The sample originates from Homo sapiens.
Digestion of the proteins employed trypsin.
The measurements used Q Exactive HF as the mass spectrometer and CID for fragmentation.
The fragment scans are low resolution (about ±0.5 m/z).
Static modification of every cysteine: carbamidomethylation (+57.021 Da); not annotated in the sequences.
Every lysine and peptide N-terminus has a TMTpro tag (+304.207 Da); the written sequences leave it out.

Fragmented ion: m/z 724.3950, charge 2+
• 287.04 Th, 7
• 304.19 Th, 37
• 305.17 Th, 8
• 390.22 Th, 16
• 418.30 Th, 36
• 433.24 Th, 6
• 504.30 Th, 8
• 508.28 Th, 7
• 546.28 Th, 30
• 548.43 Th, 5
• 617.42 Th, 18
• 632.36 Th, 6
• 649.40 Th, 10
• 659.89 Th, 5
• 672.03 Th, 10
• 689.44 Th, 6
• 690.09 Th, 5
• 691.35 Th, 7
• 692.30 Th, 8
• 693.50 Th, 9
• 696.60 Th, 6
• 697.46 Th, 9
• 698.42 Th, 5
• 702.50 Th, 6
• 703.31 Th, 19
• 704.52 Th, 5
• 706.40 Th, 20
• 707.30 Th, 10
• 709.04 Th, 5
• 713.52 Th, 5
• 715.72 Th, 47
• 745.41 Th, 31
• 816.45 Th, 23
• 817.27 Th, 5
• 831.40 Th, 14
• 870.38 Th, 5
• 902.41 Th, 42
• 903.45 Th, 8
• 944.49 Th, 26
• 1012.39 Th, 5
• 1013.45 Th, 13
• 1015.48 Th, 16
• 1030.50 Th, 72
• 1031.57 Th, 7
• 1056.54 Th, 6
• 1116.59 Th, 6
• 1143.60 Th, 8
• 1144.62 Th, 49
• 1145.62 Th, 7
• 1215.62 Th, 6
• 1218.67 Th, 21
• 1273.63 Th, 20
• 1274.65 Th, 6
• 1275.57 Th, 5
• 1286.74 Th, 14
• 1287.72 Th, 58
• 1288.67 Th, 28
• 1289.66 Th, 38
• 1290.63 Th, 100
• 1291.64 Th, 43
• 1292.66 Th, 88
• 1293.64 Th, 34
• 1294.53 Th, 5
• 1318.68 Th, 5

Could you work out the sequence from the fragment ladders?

Charge 2+ and m/z 724.3950 put the neutral mass of the precursor at 1446.775 Da.

y ladder, starting at 19.018 for water plus a proton, read from the C-terminus:
y2 304.19: +285.17 = possibly E + R, or V + W (order not shown)
y3 433.24: +129.05 = E
y4 504.30: +71.06 = A
y5 632.36: +128.06 = Q
y6 703.31: +70.95 = A
y7 831.40: +128.09 = Q
y8 902.41: +71.01 = A
y9 1030.50: +128.09 = Q
From the last y ion to the intact peptide (MH+): 417.28 = L/I with the terminal +304.21

b ions read from the N-terminal end; the starting point is a proton (1.007):
b1 418.30: +417.29 = L/I with the terminal +304.21
b2 546.28: +127.98 = Q
b3 617.42: +71.14 = A
b4 745.41: +127.99 = Q
b5 816.45: +71.04 = A
b6 944.49: +128.04 = Q
b7 1015.48: +70.99 = A
b8 1144.62: +129.14 = E
b9 1273.63: +129.01 = E
From the final b ion to the whole peptide (MH+ minus water): 156.14 = R

We match the spectrum to LQAQAQAEER, calculated mass 1446.775 Da. Note that the steps do not separate L from I.

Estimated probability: 99%
Peak identities: y(9) at 1030.50 | b(8) at 1144.62 | precursor-H2O++ at 715.72 | y(8) at 902.41 | y(2) at 304.19 | b(1) at 418.30 | b(4) at 745.41 | b(2) at 546.28 | b(6) at 944.49 | b(5) at 816.45 | b(9) at 1273.63 | y(6) at 703.31 | b(3) at 617.42 | a(1) at 390.22 | b(7) at 1015.48 | y(7) at 831.40 | y(9)-NH3 at 1013.45 | y(4) at 504.30 | y(8) isotope at 903.45 | y(2)-NH3 at 287.04 | y(9) isotope at 1031.57 | b(8) isotope at 1145.62 | y(3) at 433.24 | a(8) at 1116.59 | b(9) isotope at 1274.65 | y(5) at 632.36 | y(9)-H2O at 1012.39 | b(5) isotope at 817.27